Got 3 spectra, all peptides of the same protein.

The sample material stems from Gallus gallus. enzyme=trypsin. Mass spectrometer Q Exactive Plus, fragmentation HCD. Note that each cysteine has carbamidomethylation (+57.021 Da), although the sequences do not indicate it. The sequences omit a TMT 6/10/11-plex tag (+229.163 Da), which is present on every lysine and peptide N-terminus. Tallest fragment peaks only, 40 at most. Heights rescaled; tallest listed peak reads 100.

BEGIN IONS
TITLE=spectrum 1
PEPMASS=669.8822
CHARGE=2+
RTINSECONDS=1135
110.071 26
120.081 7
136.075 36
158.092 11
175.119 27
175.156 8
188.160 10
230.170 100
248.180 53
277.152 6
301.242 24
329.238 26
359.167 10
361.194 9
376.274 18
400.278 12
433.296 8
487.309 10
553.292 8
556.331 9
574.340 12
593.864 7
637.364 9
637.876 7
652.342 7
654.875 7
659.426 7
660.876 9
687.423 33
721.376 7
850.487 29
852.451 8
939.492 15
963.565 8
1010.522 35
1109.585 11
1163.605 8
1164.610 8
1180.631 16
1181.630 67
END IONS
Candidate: VASSIYINSR
How sure: 99%
Other contenders: nothing close
Fragment matches: immonium Y = 136.075 | y1-NH3 = 158.092 | y1 = 175.119 | tag ion = 230.170 | internal IY = 277.152 | a1 = 301.242 | b1 = 329.238 | y3-NH3 = 359.167 | b2 = 400.278 | b3 = 487.309 | b4-H2O = 556.331 | b4 = 574.340 | y5 = 652.342 | a5 = 659.426 | precursor-H2O(2+) = 660.876 | b5 = 687.423 | b6 = 850.487 | y7 = 852.451 | y8 = 939.492 | b7 = 963.565 | y9 = 1010.522

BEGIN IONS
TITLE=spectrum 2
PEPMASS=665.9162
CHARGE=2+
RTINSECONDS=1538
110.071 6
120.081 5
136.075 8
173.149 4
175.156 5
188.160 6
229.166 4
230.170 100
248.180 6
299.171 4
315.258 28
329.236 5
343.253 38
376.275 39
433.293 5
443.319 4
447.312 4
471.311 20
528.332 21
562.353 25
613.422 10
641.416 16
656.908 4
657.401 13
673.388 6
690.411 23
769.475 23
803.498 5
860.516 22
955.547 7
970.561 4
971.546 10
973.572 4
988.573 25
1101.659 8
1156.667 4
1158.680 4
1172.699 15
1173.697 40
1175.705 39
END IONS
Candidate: IQGIQWK
How sure: 99%
Other contenders: nothing close
Fragment matches: tag ion = 230.170 | internal QGI = 299.171 | a1 = 315.258 | b1 = 343.253 | y1 = 376.275 | a2 = 443.319 | b2 = 471.311 | b3 = 528.332 | y2 = 562.353 | a4 = 613.422 | b4 = 641.416 | precursor-H2O(2+) = 656.908 | precursor-NH3(2+) = 657.401 | y3-NH3 = 673.388 | y3 = 690.411 | b5 = 769.475 | y4 = 803.498 | y5 = 860.516 | b6 = 955.547 | y6-NH3 = 971.546 | y6 = 988.573

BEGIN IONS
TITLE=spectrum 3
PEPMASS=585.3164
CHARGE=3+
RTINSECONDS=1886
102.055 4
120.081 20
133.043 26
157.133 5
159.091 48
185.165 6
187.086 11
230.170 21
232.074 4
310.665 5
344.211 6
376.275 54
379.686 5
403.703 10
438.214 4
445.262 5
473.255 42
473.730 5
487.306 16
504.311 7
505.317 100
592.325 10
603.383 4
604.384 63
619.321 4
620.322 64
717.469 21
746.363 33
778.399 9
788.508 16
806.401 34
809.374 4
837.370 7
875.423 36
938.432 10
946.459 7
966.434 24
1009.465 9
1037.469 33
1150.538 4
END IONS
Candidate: NEFWCALVEK
How sure: 99%
Other contenders: nothing close
Fragment matches: immonium E = 102.055 | immonium F = 120.081 | immonium C(cam) = 133.043 | immonium W = 159.091 | tag ion = 230.170 | internal CA = 232.074 | b1 = 344.211 | y1 = 376.275 | a2 = 445.262 | b2 = 473.255 | y2-H2O = 487.306 | y2 = 505.317 | a3 = 592.325 | y3 = 604.384 | b3 = 620.322 | y4 = 717.469 | y5 = 788.508 | b4 = 806.401 | a5 = 938.432 | b5 = 966.434 | b6 = 1037.469

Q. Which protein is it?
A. Olfactory marker protein (OMP, A0A8V0X8G8).

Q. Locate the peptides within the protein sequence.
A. IQGIQWK (45-51), NEFWCALVEK (155-164), VASSIYINSR (445-454).

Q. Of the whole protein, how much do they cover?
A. Of 634 residues, they cover 27 (4%).